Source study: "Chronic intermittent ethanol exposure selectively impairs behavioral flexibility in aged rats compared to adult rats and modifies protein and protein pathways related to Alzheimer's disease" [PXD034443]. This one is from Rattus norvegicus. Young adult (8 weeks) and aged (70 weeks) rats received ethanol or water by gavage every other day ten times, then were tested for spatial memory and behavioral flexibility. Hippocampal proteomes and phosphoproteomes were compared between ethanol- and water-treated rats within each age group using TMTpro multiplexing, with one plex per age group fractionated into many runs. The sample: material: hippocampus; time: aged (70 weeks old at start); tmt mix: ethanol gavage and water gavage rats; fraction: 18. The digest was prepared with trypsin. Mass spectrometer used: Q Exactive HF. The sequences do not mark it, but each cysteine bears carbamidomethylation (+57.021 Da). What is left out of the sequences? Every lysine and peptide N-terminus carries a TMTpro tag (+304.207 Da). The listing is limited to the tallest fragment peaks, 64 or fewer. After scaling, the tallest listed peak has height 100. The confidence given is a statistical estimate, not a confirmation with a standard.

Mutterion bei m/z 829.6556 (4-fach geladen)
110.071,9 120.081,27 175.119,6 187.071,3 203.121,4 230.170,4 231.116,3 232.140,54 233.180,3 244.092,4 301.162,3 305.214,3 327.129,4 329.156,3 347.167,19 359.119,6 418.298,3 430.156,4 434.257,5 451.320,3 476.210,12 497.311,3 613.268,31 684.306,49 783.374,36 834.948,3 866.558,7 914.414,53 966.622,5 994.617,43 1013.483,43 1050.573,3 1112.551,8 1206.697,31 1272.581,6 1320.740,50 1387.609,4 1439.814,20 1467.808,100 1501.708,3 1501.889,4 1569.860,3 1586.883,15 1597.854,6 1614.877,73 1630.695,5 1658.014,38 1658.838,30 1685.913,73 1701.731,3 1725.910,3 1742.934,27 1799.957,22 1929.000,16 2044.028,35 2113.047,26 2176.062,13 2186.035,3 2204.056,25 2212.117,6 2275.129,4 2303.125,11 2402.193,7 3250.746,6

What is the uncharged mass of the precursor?
Applying (m/z − 1.00728) × 4 yields 3314.593 Da.

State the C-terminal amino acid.
R (arginine).

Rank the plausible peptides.
#1 EKQPDNFFAGGEDCVVMVAHEN(+0.98)GR: very high, 99%

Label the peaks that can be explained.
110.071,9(immonium H) 120.081,27(immonium F) 175.119,6(y1) 187.071,3(GE internal) 203.121,4(VM-CO internal) 230.170,4(none) 231.116,3(VM internal) 232.140,54(y2) 233.180,3(none) 244.092,4(GGE internal) 301.162,3(none) 305.214,3(whole tag) 327.129,4(PDN internal) 329.156,3(y3-H2O) 347.167,19(y3) 359.119,6(GGED internal) 418.298,3(none) 430.156,4(none) 434.257,5(b1) 451.320,3(none) 476.210,12(y4) 497.311,3(none) 613.268,31(y5) 684.306,49(y6) 783.374,36(y7) 834.948,3(b9-NH3++) 866.558,7(b2) 914.414,53(y8) 966.622,5(a3) 994.617,43(b3) 1013.483,43(y9) 1050.573,3(none) 1112.551,8(y10) 1206.697,31(b5) 1272.581,6(y11) 1320.740,50(b6) 1387.609,4(y12) 1439.814,20(a7) 1467.808,100(b7) 1501.708,3(none) 1501.889,4(none) 1569.860,3(none) 1586.883,15(a8) 1597.854,6(b8-NH3) 1614.877,73(b8) 1630.695,5(y15) 1658.014,38(none) 1658.838,30(none) 1685.913,73(b9) 1701.731,3(y16) 1725.910,3(b10-NH3) 1742.934,27(b10) 1799.957,22(b11) 1929.000,16(b12) 2044.028,35(b13) 2113.047,26(none) 2176.062,13(a14) 2186.035,3(b14-H2O) 2204.056,25(b14) 2212.117,6(none) 2275.129,4(a15) 2303.125,11(b15) 2402.193,7(b16) 3250.746,6(none)

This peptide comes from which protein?
Neurocan core protein (Ncan, P55067), residues 1112 to 1135.

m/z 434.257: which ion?
The peak at m/z 434.257 belongs to b1, i.e. the first residue (E), charge 1+.

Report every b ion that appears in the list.
b1, b2, b3, b5, b6, b7, b8, b9, b10, b11, b12, b13, b14, b15 and b16.